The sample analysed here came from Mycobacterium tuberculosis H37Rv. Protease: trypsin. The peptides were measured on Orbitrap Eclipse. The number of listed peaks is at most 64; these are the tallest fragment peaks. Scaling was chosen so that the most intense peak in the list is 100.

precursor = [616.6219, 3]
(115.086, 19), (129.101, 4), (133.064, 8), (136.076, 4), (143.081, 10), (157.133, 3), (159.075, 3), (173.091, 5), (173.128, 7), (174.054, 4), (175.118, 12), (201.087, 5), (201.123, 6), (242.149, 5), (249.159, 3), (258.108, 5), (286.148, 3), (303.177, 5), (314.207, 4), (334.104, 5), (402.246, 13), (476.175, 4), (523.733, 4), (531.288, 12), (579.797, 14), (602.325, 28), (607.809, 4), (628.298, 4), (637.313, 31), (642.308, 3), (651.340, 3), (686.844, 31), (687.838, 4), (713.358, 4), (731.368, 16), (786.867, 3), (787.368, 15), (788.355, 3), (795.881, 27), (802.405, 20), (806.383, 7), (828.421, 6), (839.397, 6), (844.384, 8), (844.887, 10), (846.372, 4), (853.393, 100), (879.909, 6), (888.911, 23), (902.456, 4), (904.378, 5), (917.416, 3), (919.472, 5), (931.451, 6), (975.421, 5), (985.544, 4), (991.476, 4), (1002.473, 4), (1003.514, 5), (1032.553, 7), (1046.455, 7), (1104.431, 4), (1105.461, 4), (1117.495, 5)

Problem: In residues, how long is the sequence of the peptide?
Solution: Residues: 16.

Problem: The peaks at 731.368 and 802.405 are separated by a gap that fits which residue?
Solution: The match is alanine (A): gap 71.037, residue mass 71.037.

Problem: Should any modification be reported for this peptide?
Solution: Yes, the peptide carries dioxidation on W4.

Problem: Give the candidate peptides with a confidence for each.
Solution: AADW(diox)VDRAEAEAEVQR
Confidence: fairly high, 90%

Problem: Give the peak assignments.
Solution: y1 = 175.118, y2 = 303.177, y3 = 402.246, y4 = 531.288, y5 = 602.325, y6 = 731.368, y7 = 802.405, y8 = 931.451, y9 = 1002.473, y10 2+ = 579.797, y11 2+ = 637.313, y12 2+ = 686.844, y13 2+ = 795.881, y14 2+ = 853.393, y15 2+ = 888.911, b2 = 143.081, b3 = 258.108, b4 = 476.175, b7 = 846.372, b8 = 917.416, b9 = 1046.455, b9 2+ = 523.733, b10 = 1117.495, y2-NH3 = 286.148, y6-H2O = 713.358, y11-H2O 2+ = 628.298, y13-H2O 2+ = 786.867, y13-NH3 2+ = 787.368, y14-H2O 2+ = 844.384, y14-NH3 2+ = 844.887, y15-H2O 2+ = 879.909, a2 = 115.086, internal-AE-CO = 173.091, internal-AE = 201.087, internal-DW(diox) = 334.104

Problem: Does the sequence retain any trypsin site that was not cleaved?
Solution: 1 altogether: after R7.

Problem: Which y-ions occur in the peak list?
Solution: y1, y2, y3, y4, y5, y6, y7, y8, y9, y10, y11, y12, y13, y14 and y15.